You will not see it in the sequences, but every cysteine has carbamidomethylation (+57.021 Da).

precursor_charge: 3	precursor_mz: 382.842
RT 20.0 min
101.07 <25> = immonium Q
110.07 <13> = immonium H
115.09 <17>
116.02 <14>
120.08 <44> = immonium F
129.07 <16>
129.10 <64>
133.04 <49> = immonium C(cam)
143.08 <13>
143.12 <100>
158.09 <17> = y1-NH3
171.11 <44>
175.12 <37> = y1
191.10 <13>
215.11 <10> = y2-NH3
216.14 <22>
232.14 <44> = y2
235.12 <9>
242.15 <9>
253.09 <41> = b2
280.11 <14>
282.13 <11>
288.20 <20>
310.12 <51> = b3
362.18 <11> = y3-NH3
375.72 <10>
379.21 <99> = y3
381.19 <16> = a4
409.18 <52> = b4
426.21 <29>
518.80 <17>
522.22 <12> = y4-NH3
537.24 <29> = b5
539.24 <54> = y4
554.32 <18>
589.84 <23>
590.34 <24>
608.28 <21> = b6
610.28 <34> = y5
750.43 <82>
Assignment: DHGVQACFGR, probability 99%
Chemical formula: C47H71N17O15S
Share of listed intensity explained: 54%
Bond coverage: 8 of 9
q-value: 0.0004
Source protein: Guanine nucleotide-binding protein G(i) subunit alpha-2 (GNAI2, P04899)
Taxon: Homo sapiens
Neutral mass: 1145.504 Da
Peptide ends: one end was not made by the enzyme

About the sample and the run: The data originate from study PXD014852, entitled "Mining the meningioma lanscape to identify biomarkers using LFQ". Sample organism: Homo sapiens. The protein sample was treated with trypsin for digestion. The fragmentation method was HCD, and the measurements were made on Q Exactive.